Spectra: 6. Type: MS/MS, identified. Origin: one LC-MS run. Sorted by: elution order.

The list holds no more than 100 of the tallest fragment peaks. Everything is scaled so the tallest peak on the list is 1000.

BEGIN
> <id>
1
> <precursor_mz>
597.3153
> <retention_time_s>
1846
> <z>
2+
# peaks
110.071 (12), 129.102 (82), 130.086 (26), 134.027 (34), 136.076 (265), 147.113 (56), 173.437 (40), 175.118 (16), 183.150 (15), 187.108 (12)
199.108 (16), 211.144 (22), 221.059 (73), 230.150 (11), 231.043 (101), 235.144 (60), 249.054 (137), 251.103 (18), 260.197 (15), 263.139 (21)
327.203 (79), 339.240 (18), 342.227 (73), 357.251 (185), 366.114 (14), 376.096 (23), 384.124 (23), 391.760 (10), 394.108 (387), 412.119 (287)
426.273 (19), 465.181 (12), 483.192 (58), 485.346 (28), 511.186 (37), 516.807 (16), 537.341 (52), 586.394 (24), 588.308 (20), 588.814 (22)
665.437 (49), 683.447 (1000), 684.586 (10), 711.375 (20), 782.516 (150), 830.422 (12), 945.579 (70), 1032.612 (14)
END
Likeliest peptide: C[+58.0055]SYVPTKPIK, probability 90%
Ion assignments: y1-H2O at 129.102, y1-NH3 at 130.086, a1 at 134.027, imm. Y at 136.076, y1 at 147.113, int PI-CO at 183.150, int PT at 199.108, int PI at 211.144, a2 at 221.059, int TK at 230.150, b2-H2O at 231.043, int YV-CO at 235.144, b2 at 249.054, int SY at 251.103, y2 at 260.197, int YV at 263.139, int PTK at 327.203, y3-H2O at 339.240, y6++ at 342.227, y3 at 357.251, a3 at 384.124, y7++ at 391.760, b3-H2O at 394.108, b3 at 412.119, int VPTK at 426.273, a4 at 483.192, y4 at 485.346, b4 at 511.186, y9++ at 516.807, int PTKPI at 537.341, y5 at 586.394, prec-H2O++ at 588.308, prec-H2O++ isotope at 588.814, y6-H2O at 665.437, y6 at 683.447, y7 at 782.516, y8 at 945.579, y9 at 1032.612

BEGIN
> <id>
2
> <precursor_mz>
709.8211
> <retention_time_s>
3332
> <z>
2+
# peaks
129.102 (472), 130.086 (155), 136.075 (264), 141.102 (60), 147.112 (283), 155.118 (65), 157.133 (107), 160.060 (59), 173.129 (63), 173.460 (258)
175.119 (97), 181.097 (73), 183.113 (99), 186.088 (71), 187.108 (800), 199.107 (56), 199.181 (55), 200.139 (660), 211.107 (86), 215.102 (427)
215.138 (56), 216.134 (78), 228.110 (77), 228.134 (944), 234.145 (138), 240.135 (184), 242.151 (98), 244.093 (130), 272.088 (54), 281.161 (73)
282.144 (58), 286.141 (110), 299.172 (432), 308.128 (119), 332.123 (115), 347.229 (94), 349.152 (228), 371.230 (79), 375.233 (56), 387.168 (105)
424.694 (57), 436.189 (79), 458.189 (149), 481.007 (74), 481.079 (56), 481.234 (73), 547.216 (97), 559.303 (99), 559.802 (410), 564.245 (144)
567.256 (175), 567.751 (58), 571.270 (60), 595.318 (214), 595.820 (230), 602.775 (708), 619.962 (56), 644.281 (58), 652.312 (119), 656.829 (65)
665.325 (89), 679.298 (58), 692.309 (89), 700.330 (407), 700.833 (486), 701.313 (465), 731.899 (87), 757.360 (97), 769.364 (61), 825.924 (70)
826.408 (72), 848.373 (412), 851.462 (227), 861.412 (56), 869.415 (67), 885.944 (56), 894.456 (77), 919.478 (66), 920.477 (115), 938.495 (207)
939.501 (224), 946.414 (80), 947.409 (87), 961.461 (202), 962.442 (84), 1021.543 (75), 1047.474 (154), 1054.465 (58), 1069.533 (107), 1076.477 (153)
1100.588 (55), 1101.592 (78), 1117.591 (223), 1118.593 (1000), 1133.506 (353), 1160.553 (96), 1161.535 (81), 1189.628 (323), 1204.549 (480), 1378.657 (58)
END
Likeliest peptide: DVAGDIFHQQC[+58.0055]K, probability 90%
Ion assignments: y1-H2O at 129.102, y1-NH3 at 130.086, y1 at 147.112, a2 at 187.108, b2 at 215.102, int VAG at 228.134, int AGD at 244.093, b3 at 286.141, y2 at 308.128, y6++ at 424.694, y3 at 436.189, b5 at 458.189, y7++ at 481.234, y4-NH3 at 547.216, y4 at 564.245, y9++ at 567.256, y9++ isotope at 567.751, b6 at 571.270, y10++ at 602.775, y11++ at 652.312, b7-H2O at 700.330, y5 at 701.313, y6 at 848.373, y7 at 961.461, y8 at 1076.477, y9 at 1133.506, y10 at 1204.549

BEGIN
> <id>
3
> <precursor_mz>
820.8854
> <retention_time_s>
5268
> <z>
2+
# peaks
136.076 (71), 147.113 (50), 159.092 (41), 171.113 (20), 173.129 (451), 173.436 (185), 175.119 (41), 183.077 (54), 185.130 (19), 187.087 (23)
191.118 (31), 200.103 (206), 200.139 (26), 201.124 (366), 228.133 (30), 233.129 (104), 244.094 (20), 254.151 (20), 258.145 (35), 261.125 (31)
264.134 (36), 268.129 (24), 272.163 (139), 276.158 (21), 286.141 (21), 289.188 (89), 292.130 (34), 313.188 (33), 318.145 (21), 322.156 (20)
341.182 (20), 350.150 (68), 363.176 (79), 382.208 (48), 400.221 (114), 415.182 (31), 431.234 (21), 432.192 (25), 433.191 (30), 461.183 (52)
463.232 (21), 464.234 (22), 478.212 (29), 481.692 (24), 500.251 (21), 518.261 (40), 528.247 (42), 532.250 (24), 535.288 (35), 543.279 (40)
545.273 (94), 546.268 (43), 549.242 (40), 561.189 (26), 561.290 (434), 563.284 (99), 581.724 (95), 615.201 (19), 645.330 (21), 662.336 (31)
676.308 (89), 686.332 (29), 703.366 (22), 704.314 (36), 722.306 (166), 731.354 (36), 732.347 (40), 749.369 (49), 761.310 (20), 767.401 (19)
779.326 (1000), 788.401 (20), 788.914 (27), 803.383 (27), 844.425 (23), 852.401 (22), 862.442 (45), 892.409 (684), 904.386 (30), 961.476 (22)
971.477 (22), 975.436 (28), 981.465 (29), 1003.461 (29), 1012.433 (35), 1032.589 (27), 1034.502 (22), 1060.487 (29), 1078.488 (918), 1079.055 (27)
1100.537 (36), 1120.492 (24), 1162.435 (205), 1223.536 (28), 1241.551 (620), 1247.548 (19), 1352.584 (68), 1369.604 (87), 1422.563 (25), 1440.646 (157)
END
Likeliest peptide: SIAQYWLGC[+58.0055]PTSEK, probability 90%
Ion assignments: imm. Y at 136.076, y1 at 147.113, imm. W at 159.092, int LG at 171.113, a2 at 173.129, int IA at 185.130, int AQ at 200.103, b2 at 201.124, b3-H2O at 254.151, y2-H2O at 258.145, int QY-CO at 264.134, int PTS-H2O at 268.129, b3 at 272.163, y2 at 276.158, int PTS at 286.141, int QY at 292.130, int IAQ at 313.188, int YW-CO at 322.156, int YW at 350.150, b4-H2O at 382.208, b4 at 400.221, int PTSE at 415.182, int YWL at 463.232, y4 at 464.234, int QYW at 478.212, a5 at 535.288, y5-H2O at 543.279, b5-H2O at 545.273, b5-H2O isotope at 546.268, int AQYW at 549.242, y5 at 561.290, b5 at 563.284, y11-H2O++ at 676.308, y6 at 722.306, b6-H2O at 731.354, b6-NH3 at 732.347, b6 at 749.369, y7-H2O at 761.310, y7 at 779.326, b7-H2O at 844.425, b7 at 862.442, y8 at 892.409, y9-H2O at 1060.487, y9 at 1078.488, y10-H2O at 1223.536, y10 at 1241.551, y11-NH3 at 1352.584, y11 at 1369.604, y12 at 1440.646

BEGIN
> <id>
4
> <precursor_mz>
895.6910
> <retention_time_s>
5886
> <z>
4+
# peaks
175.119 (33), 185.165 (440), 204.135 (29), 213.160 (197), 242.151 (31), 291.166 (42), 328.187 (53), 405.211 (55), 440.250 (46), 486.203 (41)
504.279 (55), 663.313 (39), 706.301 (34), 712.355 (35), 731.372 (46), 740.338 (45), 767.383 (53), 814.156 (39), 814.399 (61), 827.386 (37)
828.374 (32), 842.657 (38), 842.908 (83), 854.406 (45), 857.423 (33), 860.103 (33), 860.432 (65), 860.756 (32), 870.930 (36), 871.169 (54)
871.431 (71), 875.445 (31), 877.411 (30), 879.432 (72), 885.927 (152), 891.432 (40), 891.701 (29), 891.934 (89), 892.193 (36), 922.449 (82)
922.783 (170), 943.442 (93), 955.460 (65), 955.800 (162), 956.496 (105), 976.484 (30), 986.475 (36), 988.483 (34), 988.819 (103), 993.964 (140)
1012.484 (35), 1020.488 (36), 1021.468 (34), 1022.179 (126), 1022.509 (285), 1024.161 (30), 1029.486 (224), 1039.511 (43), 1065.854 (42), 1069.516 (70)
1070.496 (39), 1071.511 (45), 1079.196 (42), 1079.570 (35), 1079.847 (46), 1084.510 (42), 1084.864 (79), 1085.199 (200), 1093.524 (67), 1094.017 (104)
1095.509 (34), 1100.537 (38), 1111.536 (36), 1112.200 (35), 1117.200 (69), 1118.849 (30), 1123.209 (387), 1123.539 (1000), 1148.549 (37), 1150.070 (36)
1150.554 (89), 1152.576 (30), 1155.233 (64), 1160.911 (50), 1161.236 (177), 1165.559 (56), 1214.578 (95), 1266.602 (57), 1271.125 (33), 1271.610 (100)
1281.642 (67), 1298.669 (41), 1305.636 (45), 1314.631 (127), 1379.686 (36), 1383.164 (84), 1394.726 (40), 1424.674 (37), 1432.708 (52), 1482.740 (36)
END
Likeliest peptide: VLDGMTVVHSIELQATDGHDRPLTDC[+58.0055]TIVNSGK, probability 90%
Ion assignments: a2 at 185.165, y2 at 204.135, b2 at 213.160, int LQ at 242.151, y3 at 291.166, b3 at 328.187, y4 at 405.211, y5 at 504.279, y13++ at 731.372, y31++++ at 842.657, y31++++ isotope at 842.908, y15++ at 857.423, y32++++ at 870.930, y32++++ isotope at 871.169, y32++++ 2nd isotope at 871.431, y16-NH3++ at 877.411, y8 at 879.432, y16++ at 885.927, prec-NH3++++ at 891.432, y25+++ at 922.449, y25+++ isotope at 922.783, y17++ at 943.442, y26+++ at 955.460, y26+++ isotope at 955.800, b27+++ at 988.483, b27+++ isotope at 988.819, y18++ at 993.964, y19-H2O++ at 1020.488, y28+++ at 1022.179, y28+++ isotope at 1022.509, y19++ at 1029.486, b10 at 1039.511, y29+++ at 1065.854, y20-H2O++ at 1084.510, y30+++ at 1084.864, y30+++ isotope at 1085.199, y20++ at 1093.524, y20++ isotope at 1094.017, y10 at 1095.509, y31+++ at 1123.209, y31+++ isotope at 1123.539, y21++ at 1150.070, y21++ isotope at 1150.554, y32+++ at 1160.911, y32+++ isotope at 1161.236, y22++ at 1214.578, y23++ at 1271.125, b12 at 1281.642, y12 at 1305.636, y24++ at 1314.631, y25++ at 1383.164, b13 at 1394.726, y26++ at 1432.708

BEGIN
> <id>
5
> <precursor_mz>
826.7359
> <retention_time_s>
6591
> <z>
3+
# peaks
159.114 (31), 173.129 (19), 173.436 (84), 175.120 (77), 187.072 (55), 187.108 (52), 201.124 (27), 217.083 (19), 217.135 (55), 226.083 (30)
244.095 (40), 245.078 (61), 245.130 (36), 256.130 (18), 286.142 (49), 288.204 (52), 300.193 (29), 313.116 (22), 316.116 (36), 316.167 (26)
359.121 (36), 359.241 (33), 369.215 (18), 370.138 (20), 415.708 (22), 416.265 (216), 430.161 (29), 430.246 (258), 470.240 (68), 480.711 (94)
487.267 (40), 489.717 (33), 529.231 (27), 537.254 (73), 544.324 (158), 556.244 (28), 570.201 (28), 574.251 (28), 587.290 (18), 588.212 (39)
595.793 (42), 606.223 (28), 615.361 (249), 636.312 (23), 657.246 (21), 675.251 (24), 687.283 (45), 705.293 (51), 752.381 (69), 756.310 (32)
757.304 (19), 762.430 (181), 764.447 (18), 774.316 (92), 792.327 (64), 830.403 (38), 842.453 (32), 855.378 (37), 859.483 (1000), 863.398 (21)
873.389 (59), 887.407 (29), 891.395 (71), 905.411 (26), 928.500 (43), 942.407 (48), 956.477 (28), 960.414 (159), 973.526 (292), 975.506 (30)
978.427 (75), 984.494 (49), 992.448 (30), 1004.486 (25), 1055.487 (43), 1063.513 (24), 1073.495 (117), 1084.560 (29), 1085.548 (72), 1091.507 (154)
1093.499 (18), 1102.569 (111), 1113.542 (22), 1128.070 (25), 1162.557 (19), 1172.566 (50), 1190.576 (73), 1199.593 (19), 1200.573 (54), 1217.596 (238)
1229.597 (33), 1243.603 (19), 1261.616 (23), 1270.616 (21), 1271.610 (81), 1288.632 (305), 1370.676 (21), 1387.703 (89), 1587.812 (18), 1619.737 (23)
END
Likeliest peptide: VSNGAGSMSVSLVADENPFAQGALR via the M+1 peak, probability 90%
Elemental formula: C104H169N31O37S
Ion assignments: a2 at 159.114, int SL-CO at 173.129, y1 at 175.120, int AD at 187.072, b2 at 187.108, int SL at 201.124, int DE-CO at 217.083, int PF-CO at 217.135, int EN-H2O at 226.083, int EN at 244.095, int DE at 245.078, int PF at 245.130, int VAD at 286.142, y2 at 288.204, int VSL at 300.193, int ADE at 316.116, int PFA at 316.167, int DEN at 359.121, y3 at 359.241, y4 at 416.265, int ADEN at 430.161, y8++ at 430.246, y9++ at 487.267, y5 at 544.324, b7-NH3 at 556.244, y6 at 615.361, y12-NH3++ at 636.312, b8-NH3 at 687.283, y7 at 762.430, b9-NH3 at 774.316, y8-NH3 at 842.453, y8 at 859.483, b10-NH3 at 873.389, b11-NH3 at 960.414, y9 at 973.526, b12-NH3 at 1073.495, y10-H2O at 1084.560, y10-NH3 at 1085.548, y10 at 1102.569, b13-NH3 at 1172.566, y11-H2O at 1199.593, y11-NH3 at 1200.573, y11 at 1217.596, b14-NH3 at 1243.603, y12-H2O at 1270.616, y12-NH3 at 1271.610, y12 at 1288.632, y13-NH3 at 1370.676, y13 at 1387.703, y15 at 1587.812

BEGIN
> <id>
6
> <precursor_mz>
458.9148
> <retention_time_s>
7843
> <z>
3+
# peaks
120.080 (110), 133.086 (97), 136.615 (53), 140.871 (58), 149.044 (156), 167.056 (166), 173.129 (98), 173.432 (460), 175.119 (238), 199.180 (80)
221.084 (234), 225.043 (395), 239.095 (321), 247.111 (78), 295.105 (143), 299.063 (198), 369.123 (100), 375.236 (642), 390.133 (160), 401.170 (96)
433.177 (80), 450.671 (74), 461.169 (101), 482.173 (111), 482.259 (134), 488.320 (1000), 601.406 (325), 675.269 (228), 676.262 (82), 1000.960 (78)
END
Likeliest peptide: LC[+58.0055]DAVDVLLSLR, probability 90%
Ion assignments: y1 at 175.119, a2 at 247.111, y3 at 375.236, b3 at 390.133, int DAVD at 401.170, a4 at 433.177, b4 at 461.169, y4 at 488.320, y5 at 601.406, b6 at 675.269, b6 isotope at 676.262

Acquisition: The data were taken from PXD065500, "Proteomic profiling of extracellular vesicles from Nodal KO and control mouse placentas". The sample is from Mus musculus. Sample conditions: material: placental extracellular vesicles; time: embryonic day 10.5; extract: size exclusion chromatography EVs, gel band. Digestion was done with trypsin. Data were collected on Orbitrap Fusion.